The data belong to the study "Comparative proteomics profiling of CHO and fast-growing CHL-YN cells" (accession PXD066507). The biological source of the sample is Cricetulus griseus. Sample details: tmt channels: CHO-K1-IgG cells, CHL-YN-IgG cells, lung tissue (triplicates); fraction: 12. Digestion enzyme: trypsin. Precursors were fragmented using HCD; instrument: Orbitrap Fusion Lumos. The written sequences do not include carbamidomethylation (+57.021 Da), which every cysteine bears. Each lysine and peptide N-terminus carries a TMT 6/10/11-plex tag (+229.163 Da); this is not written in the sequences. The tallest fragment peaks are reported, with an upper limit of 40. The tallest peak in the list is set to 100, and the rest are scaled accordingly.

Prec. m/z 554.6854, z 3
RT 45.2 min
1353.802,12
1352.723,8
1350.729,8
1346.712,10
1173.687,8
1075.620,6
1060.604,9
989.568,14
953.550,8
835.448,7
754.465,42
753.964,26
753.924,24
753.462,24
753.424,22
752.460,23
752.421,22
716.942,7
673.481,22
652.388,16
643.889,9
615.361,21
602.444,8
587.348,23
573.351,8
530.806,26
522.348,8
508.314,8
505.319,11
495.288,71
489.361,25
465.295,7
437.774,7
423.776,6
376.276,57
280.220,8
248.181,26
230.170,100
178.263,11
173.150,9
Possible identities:
#1 KGTEDALLK, 0.98
PTMs: only the fixed ones
Elemental formula: C66[13C]12H135N14[15N]3O21
Error: +0.7 ppm
Backbone bonds with an ion: 6 of 8
Protein: Serum response factor-binding protein 1 (Srfbp1, A0A3L7I6E9)
Position in protein: 52-60
Organism: Cricetulus griseus
Observed mass: 1661.034 Da
Residues the ladder does not order: G2-E4
Assigned peaks: 376.276 = y1; 489.361 = y2; 602.444 = y3; 673.481 = y4; 1075.620 = y8; 437.774 = b4^2; 989.568 = b5; 495.288 = b5^2; 1060.604 = b6; 530.806 = b6^2; 1173.687 = b7; 587.348 = b7^2; 643.889 = b8^2; 230.170 = tag ion